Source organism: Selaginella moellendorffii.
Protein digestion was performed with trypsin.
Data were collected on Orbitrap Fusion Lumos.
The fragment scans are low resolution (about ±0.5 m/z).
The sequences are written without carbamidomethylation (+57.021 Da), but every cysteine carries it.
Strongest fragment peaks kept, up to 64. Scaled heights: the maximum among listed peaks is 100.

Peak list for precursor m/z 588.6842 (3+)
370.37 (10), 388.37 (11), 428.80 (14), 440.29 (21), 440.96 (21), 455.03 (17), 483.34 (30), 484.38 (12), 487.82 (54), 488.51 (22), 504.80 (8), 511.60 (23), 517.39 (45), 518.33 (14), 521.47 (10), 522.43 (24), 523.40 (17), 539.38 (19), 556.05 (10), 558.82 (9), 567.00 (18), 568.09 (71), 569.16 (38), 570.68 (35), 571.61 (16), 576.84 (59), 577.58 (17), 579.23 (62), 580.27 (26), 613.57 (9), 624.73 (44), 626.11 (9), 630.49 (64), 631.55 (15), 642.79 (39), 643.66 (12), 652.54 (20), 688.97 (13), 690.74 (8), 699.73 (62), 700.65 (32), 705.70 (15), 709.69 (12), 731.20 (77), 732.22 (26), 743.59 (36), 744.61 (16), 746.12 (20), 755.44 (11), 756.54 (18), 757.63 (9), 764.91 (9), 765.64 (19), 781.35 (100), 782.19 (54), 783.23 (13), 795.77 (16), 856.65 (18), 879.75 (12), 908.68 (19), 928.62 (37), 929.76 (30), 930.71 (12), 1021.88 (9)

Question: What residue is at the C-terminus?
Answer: R = arginine.

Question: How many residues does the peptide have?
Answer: The peptide has 17 residues.

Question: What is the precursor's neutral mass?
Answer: 1763.031 Da, calculated as (m/z − 1.00728) × 3.

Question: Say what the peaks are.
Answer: y3 +NVR (388.37) | y4 +E (517.39) | y5 +L (630.49) | y6 +L (743.59) | y7 +L (856.65) | b4 (370.37) | b5 +L (483.34) | b10 (908.68) | b10(2+) (455.03) | b11(2+) +L (511.60) | b12(2+) +L (568.09) | b13(2+) +L (624.73) | b15(2+) +EN (746.12) | b16(2+) +V (795.77) | b14(2+) or y13-H2O(2+) (688.97) | b5 isotope (484.38) | y4 isotope (518.33) | y5 isotope (631.55) | y6 isotope (744.61)

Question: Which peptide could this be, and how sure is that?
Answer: KVAALPDGGVLLLENVR (prob. 99%)

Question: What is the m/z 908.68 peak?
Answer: m/z 908.68 is labelled b10, which refers to the first 10 residues (KVAALPDGGV), charge 1+.

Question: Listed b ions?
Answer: b4, b5, b10, b11, b12, b13, b15 and b16.